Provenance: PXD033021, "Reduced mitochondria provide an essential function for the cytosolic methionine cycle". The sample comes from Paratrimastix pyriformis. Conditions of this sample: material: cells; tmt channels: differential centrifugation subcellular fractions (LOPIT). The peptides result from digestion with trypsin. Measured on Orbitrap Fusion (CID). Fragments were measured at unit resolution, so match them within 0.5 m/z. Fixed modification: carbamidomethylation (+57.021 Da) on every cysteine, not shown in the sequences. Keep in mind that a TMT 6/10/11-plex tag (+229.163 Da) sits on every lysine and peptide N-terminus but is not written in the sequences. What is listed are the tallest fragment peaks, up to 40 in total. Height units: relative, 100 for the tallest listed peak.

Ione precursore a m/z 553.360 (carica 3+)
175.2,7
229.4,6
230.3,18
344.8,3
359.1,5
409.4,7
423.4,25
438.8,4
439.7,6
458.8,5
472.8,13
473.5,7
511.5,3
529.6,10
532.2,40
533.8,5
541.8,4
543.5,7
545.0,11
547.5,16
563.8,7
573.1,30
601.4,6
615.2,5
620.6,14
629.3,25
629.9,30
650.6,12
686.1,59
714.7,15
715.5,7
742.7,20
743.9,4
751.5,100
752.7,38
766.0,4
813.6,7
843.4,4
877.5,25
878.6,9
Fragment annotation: [(175.2, "y1"), (423.4, "b3^2"), (472.8, "b4^2"), (529.6, "b5^2"), (547.5, "prec-H2O^3"), (573.1, "b6^2"), (601.4, "y5"), (620.6, "b7-H2O^2"), (629.3, "b7^2"), (650.6, "y9^2"), (686.1, "b8^2"), (714.7, "y6"), (742.7, "b9^2"), (813.6, "y7")]
Interpretation: EKEVLSLLLR 0.99
Explained intensity: 41%
Bond coverage: 8 of 9
Protein: Tetratricopeptide repeat domain 4 (PAPYR_5568, A0ABQ8UM97)
Protein positions: 276-285
Organism: Paratrimastix pyriformis
Stretches of unproven order: K2-E3